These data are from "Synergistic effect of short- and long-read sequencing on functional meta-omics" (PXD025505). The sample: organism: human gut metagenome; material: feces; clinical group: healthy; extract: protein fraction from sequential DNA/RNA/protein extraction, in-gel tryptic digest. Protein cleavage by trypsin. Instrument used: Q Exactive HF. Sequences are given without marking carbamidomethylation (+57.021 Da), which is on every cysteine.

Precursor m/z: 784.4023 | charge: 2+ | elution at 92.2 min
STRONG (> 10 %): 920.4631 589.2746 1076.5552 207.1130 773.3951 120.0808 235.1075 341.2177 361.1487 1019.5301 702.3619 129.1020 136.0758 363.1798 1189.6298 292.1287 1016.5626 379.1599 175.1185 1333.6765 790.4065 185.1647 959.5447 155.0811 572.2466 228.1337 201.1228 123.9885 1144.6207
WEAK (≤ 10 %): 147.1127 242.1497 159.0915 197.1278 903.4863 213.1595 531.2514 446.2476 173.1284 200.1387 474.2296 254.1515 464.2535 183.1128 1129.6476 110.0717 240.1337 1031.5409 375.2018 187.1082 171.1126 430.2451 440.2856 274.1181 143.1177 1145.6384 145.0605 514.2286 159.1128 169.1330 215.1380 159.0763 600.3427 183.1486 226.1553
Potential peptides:
#1 SFGSIGVFAIPEMGR - near certain, 99%
Mods: none; Error: +2.3 ppm; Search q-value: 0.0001
Annotated peaks:
- y1+, 175.12
- y3+, 363.18
- y5+, 589.27
- y6+, 702.36
- y7+, 773.40
- y8+, 920.46
- y9+, 1019.53
- y10+, 1076.56
- y11+, 1189.63
- b2+, 235.11
- b3+, 292.13
- b4+, 379.16
- y5-NH3+, 572.25
- b3-H2O+, 274.12
- b4-H2O+, 361.15
- b5-H2O+, 474.23
- b6-H2O+, 531.25
- a2+, 207.11
- IG-CO internal, 143.12
- GS internal, 145.06
- IG internal, 171.11
- SI-CO internal, 173.13
- SI-H2O internal, 183.11
- SI internal, 201.12
- GVFA internal, 375.20
- immonium F, 120.08